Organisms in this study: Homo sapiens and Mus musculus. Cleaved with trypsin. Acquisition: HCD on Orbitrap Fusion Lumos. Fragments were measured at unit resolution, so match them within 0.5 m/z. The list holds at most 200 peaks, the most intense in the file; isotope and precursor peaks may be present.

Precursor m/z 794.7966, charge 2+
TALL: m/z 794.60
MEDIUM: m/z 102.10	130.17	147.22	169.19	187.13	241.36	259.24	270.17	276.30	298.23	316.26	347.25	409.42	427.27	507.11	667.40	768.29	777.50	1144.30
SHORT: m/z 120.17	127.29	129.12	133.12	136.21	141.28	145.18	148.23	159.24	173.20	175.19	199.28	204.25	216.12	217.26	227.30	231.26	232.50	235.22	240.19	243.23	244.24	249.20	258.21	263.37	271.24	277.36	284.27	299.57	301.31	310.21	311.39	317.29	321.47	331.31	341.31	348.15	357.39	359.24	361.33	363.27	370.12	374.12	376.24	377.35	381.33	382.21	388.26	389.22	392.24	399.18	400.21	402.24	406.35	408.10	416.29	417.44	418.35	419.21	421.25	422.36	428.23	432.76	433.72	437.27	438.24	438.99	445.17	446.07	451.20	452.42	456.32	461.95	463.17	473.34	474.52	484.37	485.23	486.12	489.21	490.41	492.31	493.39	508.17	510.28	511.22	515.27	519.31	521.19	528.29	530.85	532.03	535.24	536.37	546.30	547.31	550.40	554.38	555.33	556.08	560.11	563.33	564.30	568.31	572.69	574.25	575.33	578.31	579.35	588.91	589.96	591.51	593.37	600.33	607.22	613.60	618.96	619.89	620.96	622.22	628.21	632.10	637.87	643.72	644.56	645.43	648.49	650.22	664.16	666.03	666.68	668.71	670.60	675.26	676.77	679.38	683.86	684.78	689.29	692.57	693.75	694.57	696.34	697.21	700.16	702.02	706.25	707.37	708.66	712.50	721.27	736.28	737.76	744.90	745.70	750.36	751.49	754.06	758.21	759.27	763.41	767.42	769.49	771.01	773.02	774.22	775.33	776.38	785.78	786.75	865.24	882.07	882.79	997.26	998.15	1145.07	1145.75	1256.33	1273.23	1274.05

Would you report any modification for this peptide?
Yes. To report: carbamidomethylation on C9 and carbamidomethylation on C10.

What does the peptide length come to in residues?
Length: 13 residues.

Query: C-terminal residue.
K, that is, lysine.

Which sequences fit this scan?
* EGEEFDNTC(+57.02)C(+57.02)AEK (prob. 99%)

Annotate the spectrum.
298.23 b3-18, 667.40 y5, 507.11 y4, 427.27 b4-18, 768.29 y6, 316.26 b3, 187.13 b2, 276.30 y2, 147.22 y1, 169.19 b2-18, 102.10 a1, 347.25 y3, 1144.30 y9, 997.26 y8, 120.17 immonium F, 445.17 b4, 574.25 b5-18, 129.12 y1-18, 508.17 y4 isotope, 769.49 y6 isotope, 707.37 b6, 785.78 prec-18^2, 998.15 y8 isotope, 428.23 b4-18 isotope, 689.29 b6-18, 159.24 a2, 446.07 b4 isotope, 575.33 b5-18 isotope, 489.21 y4-18, 650.22 y5-17